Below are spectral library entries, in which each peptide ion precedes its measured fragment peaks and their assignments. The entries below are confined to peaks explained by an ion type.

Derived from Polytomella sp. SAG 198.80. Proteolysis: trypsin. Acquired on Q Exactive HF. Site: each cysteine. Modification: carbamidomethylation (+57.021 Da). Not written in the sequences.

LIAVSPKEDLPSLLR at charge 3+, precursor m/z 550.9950
175.118   3568 = y1
271.175   1309 = y2-NH3
288.201   1186 = y2
468.263   2234 = b9-H2O 2+
584.338   6724 = y10 2+
585.371   2762 = y5
698.452   4498 = y6
813.478   3902 = y7
942.511   9999 = y8
Confidence in the match: 99%

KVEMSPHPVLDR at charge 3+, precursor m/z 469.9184
110.071   2076 = imm H
175.119   2046 = y1
403.232   1412 = y3
502.296   1634 = y4
599.348   9999 = y5
833.450   1863 = y7
920.482   1385 = y8
Confidence in the match: 99%

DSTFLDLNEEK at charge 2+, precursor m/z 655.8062
286.102   1421 = b3-H2O
519.238   1400 = y4
589.779   1804 = y10-NH3 2+
632.322   3227 = y5
647.295   1011 = precursor-NH3 2+
747.349   7501 = y6
860.431   9999 = y7
1007.505   7338 = y8
1108.538   2072 = y9
Confidence in the match: 99%

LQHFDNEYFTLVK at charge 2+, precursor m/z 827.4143
110.071   950 = imm H
120.080   865 = imm F
246.180   944 = y2
379.206   2187 = b3
460.311   970 = y4
706.841   3996 = y11 2+
867.358   1268 = b7-NH3
884.382   4458 = b7
1047.443   6313 = b8
1128.546   4946 = y9
1275.601   9999 = y10
1277.540   5327 = b10-H2O
1412.681   5185 = y11
Confidence in the match: 99%